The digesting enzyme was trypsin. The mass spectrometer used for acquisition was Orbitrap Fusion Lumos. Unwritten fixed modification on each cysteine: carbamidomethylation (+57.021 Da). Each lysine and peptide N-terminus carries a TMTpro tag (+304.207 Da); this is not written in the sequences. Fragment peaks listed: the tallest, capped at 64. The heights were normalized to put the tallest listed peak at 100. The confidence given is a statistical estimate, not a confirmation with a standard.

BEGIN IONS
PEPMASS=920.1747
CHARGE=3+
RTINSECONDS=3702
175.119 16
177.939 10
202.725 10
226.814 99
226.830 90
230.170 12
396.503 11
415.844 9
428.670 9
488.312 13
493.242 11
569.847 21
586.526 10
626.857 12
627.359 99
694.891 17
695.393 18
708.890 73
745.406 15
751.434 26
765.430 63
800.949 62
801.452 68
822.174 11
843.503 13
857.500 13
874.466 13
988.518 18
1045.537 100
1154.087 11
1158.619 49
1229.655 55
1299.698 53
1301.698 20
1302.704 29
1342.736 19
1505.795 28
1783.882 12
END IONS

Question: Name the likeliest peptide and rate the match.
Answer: TKHYDYIAIGGGSGGIASINR 99%

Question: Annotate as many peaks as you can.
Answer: y1 = 175.119 | b3++ = 488.312 | b4++ = 569.847 | b5++ = 627.359 | b6++ = 708.890 | b7++ = 765.430 | b8++ = 800.949 | b8++ iso1 = 801.452 | b9++ = 857.500 | y9 = 874.466 | y11 = 988.518 | y12 = 1045.537 | y13 = 1158.619 | y14 = 1229.655 | y15 = 1342.736 | y16 = 1505.795 | y18 = 1783.882

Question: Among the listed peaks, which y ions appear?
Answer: y1, y9, y11, y12, y13, y14, y15, y16 and y18.